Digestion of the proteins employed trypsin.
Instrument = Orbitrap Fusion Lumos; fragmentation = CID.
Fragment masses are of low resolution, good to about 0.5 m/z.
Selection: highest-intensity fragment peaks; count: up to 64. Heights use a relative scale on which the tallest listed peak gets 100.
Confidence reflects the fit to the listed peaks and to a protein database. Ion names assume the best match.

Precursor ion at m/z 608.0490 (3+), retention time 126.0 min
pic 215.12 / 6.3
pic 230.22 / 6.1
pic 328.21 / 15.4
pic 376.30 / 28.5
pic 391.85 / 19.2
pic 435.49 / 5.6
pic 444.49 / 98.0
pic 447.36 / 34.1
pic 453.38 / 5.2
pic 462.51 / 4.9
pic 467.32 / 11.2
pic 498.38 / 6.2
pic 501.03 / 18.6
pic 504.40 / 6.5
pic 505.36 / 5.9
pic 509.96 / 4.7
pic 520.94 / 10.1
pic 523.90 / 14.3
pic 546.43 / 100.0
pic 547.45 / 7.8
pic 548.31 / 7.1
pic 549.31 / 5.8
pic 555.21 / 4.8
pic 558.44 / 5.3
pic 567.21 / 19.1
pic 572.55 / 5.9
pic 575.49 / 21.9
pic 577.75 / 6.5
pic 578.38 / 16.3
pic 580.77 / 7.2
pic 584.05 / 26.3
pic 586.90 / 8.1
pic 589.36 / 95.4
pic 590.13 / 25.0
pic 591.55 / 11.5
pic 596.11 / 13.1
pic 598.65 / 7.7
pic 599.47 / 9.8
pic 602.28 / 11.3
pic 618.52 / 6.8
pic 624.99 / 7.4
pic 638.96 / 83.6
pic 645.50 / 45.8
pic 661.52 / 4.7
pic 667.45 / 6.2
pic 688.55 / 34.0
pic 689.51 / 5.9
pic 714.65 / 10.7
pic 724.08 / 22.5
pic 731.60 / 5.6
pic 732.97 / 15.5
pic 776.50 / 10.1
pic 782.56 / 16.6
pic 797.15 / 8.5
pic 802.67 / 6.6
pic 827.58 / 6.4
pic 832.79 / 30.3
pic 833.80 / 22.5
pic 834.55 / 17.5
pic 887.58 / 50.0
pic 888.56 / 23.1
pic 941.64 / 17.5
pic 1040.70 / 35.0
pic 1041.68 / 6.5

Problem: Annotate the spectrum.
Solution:
- 376.30: y1+ +K[+229.1629]
- 447.36: y2+ +A
- 546.43: y3+ +V
- 645.50: y4+ +V
- 782.56: y5+ +H
- 391.85: y5++
- 498.38: y7++ +NV
- 598.65: y9++ +SL
- 827.58: b6+
- 941.64: b7+ +N
- 1040.70: b8+ +V
- 520.94: b8++
- 589.36: b9++ +H
- 638.96: b10++ +V
- 688.55: b11++ +V
- 724.08: b12++ +A
- 731.60: y12-H2O++
- 462.51: b7-H2O++
- 599.47: a4+
- 602.28: p-H2O+++
- 547.45: y3+ isotope
- 1041.68: b8+ isotope

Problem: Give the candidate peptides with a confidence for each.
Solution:
1. [+229.1629]-LLGNSLNVHVVAK[+229.1629] (99%)

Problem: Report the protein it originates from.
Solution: tRNA (cytosine(38)-C(5))-methyltransferase (TRDMT1, O14717), residues 372 to 384.

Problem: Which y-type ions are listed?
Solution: y1, y2, y3, y4, y5, y7 and y9.

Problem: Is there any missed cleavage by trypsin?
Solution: Zero.

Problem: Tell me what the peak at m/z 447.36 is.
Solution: m/z 447.36 is due to y2+, that is, the last 2 residues (AK), charge 1+.